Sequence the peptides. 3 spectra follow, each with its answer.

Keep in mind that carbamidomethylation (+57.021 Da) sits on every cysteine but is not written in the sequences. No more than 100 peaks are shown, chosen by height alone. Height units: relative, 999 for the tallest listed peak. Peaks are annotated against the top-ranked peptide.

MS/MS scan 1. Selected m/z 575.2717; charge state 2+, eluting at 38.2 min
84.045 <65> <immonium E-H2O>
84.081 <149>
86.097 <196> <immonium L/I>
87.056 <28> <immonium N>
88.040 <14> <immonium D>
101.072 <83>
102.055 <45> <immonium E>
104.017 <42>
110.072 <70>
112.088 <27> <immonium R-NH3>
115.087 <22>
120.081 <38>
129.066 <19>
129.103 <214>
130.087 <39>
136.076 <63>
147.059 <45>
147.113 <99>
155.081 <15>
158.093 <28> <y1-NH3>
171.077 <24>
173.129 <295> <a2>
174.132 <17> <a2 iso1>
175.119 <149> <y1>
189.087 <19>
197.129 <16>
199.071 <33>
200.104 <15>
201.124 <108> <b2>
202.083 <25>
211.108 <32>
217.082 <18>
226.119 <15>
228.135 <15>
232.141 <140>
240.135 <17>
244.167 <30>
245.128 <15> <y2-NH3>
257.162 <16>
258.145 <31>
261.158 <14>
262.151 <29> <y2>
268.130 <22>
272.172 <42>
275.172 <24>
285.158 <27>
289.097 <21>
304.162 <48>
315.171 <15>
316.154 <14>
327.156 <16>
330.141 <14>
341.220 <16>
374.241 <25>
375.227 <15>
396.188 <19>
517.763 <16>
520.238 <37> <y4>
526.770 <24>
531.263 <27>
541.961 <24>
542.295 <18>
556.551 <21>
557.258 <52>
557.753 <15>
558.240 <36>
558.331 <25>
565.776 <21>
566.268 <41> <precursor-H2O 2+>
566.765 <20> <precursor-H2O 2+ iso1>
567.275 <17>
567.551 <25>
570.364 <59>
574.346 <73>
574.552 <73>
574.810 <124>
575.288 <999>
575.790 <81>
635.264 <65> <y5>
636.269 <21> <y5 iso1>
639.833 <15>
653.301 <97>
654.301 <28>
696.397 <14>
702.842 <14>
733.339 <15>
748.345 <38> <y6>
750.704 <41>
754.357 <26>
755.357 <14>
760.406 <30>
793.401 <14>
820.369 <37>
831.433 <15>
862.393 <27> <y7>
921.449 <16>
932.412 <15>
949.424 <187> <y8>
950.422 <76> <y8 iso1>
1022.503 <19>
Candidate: TVSNLDEESR
Assignment confidence: 99%
Modifications: none
Explained intensity: 29%
Bond coverage: 7 of 9
Residues whose order the peaks leave open: T1-V2

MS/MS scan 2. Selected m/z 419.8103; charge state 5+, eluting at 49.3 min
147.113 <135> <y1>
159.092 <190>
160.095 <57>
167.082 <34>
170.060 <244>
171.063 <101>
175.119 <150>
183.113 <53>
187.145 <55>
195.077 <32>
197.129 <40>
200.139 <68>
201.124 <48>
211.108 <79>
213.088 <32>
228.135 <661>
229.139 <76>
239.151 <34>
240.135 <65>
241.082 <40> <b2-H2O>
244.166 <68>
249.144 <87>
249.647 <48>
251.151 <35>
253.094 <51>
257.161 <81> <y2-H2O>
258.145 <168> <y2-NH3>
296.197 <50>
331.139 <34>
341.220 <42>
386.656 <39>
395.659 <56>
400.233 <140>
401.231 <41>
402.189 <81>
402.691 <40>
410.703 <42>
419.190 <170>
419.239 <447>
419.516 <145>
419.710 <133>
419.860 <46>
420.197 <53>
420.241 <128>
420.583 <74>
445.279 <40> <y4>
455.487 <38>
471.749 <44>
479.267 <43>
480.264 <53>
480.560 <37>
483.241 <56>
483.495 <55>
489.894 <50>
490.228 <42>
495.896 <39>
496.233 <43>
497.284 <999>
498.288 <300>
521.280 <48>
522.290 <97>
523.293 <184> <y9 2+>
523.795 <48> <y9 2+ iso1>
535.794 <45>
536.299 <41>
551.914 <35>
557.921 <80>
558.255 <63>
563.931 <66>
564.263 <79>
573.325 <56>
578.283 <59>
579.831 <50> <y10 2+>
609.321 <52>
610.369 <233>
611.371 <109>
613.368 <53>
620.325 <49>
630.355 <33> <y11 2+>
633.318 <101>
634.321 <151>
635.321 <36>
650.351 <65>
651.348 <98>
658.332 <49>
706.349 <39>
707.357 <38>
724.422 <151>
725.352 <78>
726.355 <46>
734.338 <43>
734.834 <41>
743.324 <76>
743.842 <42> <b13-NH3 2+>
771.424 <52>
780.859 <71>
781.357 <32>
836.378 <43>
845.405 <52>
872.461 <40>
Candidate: EESTHDHTIERPAFGIQK
Assignment confidence: 90%
Modifications: none
Explained intensity: 9%
Bond coverage: 5 of 17
Residues whose order the peaks leave open: E1-H7, E10-F14, G15-Q17

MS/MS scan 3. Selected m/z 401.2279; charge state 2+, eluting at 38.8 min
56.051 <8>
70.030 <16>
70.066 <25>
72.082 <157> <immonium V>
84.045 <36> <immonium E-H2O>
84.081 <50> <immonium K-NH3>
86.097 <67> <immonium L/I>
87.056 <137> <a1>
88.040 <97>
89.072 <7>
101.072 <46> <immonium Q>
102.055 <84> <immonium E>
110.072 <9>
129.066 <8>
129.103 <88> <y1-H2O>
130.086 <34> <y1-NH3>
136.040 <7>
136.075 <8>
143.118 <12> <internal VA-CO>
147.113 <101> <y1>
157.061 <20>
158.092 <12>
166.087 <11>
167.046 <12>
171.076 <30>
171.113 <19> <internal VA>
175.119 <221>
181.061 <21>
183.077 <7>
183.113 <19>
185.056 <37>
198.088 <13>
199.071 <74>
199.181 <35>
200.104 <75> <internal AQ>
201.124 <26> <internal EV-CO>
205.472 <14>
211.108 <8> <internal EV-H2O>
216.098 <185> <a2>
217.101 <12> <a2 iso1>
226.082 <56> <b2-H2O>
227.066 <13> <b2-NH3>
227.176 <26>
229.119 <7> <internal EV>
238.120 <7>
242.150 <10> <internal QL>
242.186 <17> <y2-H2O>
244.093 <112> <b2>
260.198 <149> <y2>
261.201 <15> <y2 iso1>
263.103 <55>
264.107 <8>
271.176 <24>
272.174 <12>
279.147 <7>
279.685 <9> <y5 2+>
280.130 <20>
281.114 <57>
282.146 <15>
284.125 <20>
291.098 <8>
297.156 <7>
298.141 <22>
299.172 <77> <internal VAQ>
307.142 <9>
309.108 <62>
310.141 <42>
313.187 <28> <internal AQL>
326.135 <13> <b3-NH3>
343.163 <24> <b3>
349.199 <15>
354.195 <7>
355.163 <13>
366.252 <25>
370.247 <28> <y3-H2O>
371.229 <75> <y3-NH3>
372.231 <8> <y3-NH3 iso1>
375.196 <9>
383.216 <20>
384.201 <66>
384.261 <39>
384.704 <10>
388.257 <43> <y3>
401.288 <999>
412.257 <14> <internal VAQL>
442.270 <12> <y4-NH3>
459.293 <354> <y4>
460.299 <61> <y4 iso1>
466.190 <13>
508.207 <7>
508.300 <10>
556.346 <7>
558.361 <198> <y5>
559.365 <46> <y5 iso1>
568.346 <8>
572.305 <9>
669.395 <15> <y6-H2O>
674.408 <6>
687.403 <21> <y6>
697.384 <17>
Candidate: NEVAQLK
Assignment confidence: 99%
Modifications: none
Explained intensity: 51%
Bond coverage: 6 of 6
Residues whose order the peaks leave open: none

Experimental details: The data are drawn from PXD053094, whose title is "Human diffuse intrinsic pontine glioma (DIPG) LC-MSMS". The sample material stems from Homo sapiens. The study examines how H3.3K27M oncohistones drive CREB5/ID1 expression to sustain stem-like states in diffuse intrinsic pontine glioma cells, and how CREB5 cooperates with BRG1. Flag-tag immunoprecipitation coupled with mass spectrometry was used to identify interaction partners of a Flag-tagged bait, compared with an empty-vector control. Enzymatic digestion was performed using trypsin. Fragmentation by HCD; spectra measured on Q Exactive HF.